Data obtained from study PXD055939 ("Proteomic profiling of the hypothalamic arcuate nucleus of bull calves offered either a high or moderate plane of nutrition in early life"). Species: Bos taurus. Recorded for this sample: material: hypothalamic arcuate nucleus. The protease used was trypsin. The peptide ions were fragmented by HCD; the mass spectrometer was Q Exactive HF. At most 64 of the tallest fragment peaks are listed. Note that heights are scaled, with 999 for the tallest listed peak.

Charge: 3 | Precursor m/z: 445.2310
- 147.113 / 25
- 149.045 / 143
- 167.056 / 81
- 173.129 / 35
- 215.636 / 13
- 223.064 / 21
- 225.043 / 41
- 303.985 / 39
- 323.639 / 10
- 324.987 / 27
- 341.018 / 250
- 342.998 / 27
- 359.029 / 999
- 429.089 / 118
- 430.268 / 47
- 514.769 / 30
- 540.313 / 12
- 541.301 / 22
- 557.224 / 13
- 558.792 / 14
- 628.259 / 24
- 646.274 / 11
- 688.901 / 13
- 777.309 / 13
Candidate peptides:
1. AM(ox)VDSQQKSPVK [0.60]
Neutral mass: 1332.671 Da
What each peak is:
m/z 147.113: y_1
m/z 215.636: y_4(2+)
m/z 430.268: y_4